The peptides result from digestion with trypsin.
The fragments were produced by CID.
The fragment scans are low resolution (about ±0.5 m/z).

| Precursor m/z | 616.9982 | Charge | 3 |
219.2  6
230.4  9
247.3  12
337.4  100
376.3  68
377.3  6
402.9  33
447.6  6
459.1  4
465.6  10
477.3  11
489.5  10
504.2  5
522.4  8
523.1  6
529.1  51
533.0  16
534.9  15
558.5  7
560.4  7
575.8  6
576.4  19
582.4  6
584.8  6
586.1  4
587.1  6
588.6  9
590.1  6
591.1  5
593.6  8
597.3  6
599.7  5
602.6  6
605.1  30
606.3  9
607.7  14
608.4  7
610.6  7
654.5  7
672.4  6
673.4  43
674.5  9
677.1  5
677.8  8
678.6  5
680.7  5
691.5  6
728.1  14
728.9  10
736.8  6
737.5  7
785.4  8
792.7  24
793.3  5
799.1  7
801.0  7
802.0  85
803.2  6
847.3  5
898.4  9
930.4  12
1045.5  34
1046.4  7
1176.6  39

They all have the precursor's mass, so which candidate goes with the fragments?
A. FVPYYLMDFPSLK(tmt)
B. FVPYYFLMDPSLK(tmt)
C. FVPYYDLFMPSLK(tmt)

C

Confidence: 90%
Competing matches: FVPYYDIFMPSLK(tmt) (confidence 10%)
Fragment assignments (first sequence):
y1 376.3
y2 489.5
y3 576.4
y4 673.4
y4²⁺ 337.4
y5²⁺ 402.9
y7²⁺ 533.0
y11²⁺ 802.0
b2 247.3
b6 785.4
b7 898.4
b8 1045.5
b9 1176.6
b9²⁺ 588.6
b12²⁺ 737.5
y3-H2O 558.5
a2 219.2
y1 13C 377.3
y4 13C 674.5
b8 13C 1046.4